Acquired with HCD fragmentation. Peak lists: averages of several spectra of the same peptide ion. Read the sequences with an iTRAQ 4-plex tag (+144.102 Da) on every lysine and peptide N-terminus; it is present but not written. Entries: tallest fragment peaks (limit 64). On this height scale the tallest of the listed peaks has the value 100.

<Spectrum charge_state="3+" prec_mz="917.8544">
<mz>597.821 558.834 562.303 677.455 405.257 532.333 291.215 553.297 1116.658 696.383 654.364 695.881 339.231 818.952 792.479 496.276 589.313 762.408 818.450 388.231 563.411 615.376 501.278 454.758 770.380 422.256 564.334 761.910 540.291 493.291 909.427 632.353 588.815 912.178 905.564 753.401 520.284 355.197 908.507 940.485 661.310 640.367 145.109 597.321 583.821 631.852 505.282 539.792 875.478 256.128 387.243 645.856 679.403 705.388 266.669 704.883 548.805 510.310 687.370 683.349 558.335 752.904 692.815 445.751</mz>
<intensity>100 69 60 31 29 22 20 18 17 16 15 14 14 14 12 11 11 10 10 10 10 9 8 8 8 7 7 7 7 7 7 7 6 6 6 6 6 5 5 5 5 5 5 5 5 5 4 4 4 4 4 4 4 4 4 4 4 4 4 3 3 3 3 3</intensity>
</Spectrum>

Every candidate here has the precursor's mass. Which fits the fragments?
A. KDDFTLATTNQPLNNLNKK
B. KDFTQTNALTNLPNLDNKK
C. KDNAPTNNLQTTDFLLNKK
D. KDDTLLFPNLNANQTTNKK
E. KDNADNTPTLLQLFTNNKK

Candidate B, KDFTQTNALTNLPNLDNKK. The matched b and y ions number 8 for A, 22 for B, 6 for C, 6 for D and 6 for E.

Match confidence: confident
Annotated peaks: tag ion at 145.109; b2^2+ at 266.669; y1 at 291.215; y3^2+ at 339.231; int. NK at 387.243; y4-NH3^2+ at 388.231; b5-H2O^2+ at 445.751; b5^2+ at 454.758; b6-H2O^2+ at 496.276; b6^2+ at 505.282; y6^2+ at 510.310; b2 at 532.333; b7-H2O^2+ at 553.297; y7^2+ at 558.834; b7^2+ at 562.303; y2 at 563.411; b8-H2O^2+ at 588.815; b8-NH3^2+ at 589.313; b8^2+ at 597.821; y8^2+ at 615.376; b9-NH3^2+ at 645.856; b9^2+ at 654.364; y3 at 677.455; b3 at 679.403; b10-H2O^2+ at 695.881; b10-H2O^2+ M+1 at 696.383; b10^2+ at 704.883; b10^2+ M+1 at 705.388; b11-H2O^2+ at 752.904; b11-NH3^2+ at 753.401; b11^2+ at 761.910; b11^2+ M+1 at 762.408; y4 at 792.479; b12^2+ at 818.450; b12^2+ M+1 at 818.952; y5 at 905.564; b5 at 908.507; parent-NH3^3+ at 912.178; y7 at 1116.658